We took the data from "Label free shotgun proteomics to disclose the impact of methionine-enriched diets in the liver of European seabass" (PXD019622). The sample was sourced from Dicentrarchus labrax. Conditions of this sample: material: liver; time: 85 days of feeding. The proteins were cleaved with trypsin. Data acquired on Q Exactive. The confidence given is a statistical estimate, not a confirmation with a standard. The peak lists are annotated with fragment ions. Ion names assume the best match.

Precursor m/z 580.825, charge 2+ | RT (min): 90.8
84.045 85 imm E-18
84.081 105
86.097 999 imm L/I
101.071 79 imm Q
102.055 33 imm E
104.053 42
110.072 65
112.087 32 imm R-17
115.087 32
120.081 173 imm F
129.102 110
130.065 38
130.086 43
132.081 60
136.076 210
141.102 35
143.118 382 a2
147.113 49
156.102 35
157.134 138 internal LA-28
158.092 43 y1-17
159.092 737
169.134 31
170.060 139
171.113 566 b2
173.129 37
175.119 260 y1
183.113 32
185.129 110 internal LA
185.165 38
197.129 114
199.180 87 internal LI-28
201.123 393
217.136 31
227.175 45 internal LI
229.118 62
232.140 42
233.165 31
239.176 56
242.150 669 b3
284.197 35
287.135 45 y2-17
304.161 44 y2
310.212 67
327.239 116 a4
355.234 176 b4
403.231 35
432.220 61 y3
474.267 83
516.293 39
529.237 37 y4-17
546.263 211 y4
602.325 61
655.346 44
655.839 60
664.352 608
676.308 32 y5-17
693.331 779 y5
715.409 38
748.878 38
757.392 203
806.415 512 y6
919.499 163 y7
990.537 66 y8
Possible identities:
1. GLALIFNQER - 0.99
Modifications: none | Monoisotopic mass: 1159.6350 Da | Matched intensity: 61% | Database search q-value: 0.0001 | From protein: Caspase-6 (LOC127355418, A0A8C4EN58) | Order taken from the database: G1-L2
Probable co-eluting peptide: DIWPTREEIQAVER, charge 3, m/z 581.30; its peaks: b2 229.118, y3 403.231, y4 474.267, y5 602.325, y6 715.409